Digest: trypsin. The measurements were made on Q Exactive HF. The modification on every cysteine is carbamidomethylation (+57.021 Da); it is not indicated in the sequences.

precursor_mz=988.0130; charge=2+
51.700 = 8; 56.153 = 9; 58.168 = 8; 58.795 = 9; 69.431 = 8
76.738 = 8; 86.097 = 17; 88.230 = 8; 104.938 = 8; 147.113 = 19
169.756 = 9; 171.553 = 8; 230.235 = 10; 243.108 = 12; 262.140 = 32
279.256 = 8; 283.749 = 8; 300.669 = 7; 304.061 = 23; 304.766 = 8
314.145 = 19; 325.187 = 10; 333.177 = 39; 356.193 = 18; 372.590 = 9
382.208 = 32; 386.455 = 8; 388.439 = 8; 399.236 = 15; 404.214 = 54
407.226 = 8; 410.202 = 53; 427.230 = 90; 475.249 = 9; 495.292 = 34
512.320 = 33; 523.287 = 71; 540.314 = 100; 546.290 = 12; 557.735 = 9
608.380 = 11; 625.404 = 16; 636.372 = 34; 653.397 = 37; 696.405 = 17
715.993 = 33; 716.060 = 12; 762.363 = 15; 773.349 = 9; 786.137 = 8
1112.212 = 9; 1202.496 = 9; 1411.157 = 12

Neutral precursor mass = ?
1974.011 Da, where the mass equals 2 times (m/z − 1.00728).

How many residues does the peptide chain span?
The peptide is 21 residues long.

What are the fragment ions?
mz,ion
147.113,y1 +K
262.140,y2 +D
333.177,y3 +A
404.214,y4 +A
475.249,y5 +A
546.290,y6 +A
762.363,y8 +SE
356.193,b4
427.230,b5 +A
540.314,b6 +I
653.397,b7 +L
410.202,b5-NH3
523.287,b6-NH3
636.372,b7-NH3
399.236,a5
512.320,a6
625.404,a7
243.108,internal GAN
314.145,internal GANA
86.097,immonium L/I

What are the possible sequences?
LGANAILGVSM[Oxidation]AVSEAAAADK (99%)

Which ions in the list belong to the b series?
b4, b5, b6 and b7.